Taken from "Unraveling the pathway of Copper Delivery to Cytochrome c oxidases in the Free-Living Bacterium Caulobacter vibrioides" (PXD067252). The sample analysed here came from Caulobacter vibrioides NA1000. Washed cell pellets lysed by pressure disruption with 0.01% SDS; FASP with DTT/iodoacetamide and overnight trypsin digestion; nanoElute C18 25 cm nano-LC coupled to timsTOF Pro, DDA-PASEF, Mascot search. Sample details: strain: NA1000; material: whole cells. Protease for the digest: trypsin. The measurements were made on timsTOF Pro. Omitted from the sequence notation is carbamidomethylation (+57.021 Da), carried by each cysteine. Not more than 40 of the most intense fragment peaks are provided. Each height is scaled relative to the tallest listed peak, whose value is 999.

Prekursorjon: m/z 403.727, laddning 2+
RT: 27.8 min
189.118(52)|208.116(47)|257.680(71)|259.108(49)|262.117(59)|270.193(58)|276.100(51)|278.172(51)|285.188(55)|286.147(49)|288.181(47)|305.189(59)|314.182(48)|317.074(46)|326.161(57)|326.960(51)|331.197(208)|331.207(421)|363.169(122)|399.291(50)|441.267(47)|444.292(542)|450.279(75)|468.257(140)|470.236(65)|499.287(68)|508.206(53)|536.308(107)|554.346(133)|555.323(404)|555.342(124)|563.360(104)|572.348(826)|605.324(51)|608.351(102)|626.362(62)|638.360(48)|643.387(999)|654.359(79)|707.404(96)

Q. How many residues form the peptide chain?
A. It has 7 residues.

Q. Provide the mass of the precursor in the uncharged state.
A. The calculation (m/z − 1.00728) × 2 returns 805.439 Da.

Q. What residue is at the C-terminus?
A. That is arginine (R).

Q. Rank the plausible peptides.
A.
- YAQLVGR - high

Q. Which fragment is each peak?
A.
  331.207 y3 +VGR
  444.292 y4 +L
  572.348 y5 +Q
  643.387 y6 +A
  363.169 b3 +YAQ
  314.182 y3-NH3
  555.323 y5-NH3
  626.362 y6-NH3

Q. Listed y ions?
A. y3, y4, y5 and y6.

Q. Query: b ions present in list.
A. b3.